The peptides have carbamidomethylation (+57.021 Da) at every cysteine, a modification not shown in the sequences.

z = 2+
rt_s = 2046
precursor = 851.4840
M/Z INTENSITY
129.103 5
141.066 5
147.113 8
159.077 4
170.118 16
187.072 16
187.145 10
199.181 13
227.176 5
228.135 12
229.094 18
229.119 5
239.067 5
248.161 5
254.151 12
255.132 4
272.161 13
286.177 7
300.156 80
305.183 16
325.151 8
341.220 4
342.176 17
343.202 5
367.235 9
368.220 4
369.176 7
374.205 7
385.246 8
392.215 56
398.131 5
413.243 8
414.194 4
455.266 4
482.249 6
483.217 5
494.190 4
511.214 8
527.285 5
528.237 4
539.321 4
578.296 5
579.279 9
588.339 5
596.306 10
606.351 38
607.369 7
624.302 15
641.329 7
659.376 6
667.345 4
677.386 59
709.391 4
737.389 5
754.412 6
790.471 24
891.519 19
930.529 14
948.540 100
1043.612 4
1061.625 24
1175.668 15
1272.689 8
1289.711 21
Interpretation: ADLINNLGTIAK[hydroxyisobutyryl]SGTK
Match confidence: 0.90
Modifications: hydroxyisobutyrylation on K12; Monoisotopic mass: 1700.9309 Da; Error: +13.3 ppm; Share of listed intensity explained: 81%; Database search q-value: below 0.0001; Measured neutral mass: 1700.953 Da
Explained peaks: 147.113 [y1] | 248.161 [y2] | 305.183 [y3] | 392.215 [y4] | 606.351 [y5] | 677.386 [y6] | 790.471 [y7] | 891.519 [y8] | 948.540 [y9] | 1061.625 [y10] | 1175.668 [y11] | 588.339 [y11^2+] | 1289.711 [y12] | 187.072 [b2] | 300.156 [b3] | 413.243 [b4] | 527.285 [b5] | 641.329 [b6] | 754.412 [b7] | 129.103 [y1-18] | 374.205 [y4-18] | 659.376 [y6-18] | 930.529 [y9-18] | 1043.612 [y10-18] | 1272.689 [y12-17] | 624.302 [b6-17] | 737.389 [b7-17] | 159.077 [a2] | 272.161 [a3] | 385.246 [a4] | 199.181 [LI-28 internal] | 227.176 [LI internal] | 228.135 [IN internal] | 229.094 [NN internal] | 229.119 [DL internal] | 286.177 [AK[hydroxyisobutyryl] internal] | 341.220 [LIN internal] | 342.176 [INN internal] | 455.266 [LINN internal]

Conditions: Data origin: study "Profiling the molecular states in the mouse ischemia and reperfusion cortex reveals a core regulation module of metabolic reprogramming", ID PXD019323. The biological material was derived from Mus musculus. The study examines how lactate accumulating during the ischemia stage of ischemic stroke affects brain injury through protein lysine lactylation. Label-free proteome and lactylproteome profiling compared mouse ischemic cortex from sham mice, mice after 6 h ischemia, and mice after 1.5 h ischemia plus 24 h reperfusion, with three replicates per group. Digested with trypsin. MS2 spectra: HCD, acquired on Q Exactive Plus.